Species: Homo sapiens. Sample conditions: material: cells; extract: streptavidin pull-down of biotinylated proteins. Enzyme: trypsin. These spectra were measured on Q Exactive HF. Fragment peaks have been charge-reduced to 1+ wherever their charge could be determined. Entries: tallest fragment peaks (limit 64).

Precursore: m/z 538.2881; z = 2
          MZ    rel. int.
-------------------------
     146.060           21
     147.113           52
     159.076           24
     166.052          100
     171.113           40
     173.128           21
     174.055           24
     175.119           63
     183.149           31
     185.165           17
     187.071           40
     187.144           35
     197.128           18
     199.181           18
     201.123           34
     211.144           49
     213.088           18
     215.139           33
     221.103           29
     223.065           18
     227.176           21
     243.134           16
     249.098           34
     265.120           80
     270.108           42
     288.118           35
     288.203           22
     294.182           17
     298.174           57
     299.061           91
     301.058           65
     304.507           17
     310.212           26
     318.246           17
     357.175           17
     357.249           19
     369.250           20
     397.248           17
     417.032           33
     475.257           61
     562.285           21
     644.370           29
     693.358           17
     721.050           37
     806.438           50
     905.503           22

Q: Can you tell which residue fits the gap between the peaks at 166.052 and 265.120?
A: Delta = 99.068; match: valine (V) (residue mass 99.068).

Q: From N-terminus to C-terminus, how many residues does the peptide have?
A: A total of 10 residues.

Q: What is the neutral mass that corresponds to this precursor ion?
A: 1074.562 Da. Working: subtract the proton mass 1.00728 from the m/z, then multiply by 2.

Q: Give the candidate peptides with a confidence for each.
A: GETLLSPLVM(ox) (99%)

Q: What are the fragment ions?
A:
ion	m/z
a2	159.08
y1	166.05
b2	187.07
y2-CH4SO	201.12
y2	265.12
b3-H2O	270.11
b3	288.12
int LSP	298.17
int PLV	310.21
y4	475.26
y5	562.29

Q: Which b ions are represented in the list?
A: b2 and b3.

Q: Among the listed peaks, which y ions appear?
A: y1, y2, y4 and y5.

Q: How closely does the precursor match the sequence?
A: m/z (calc) = 538.2888; error = -1.3 ppm.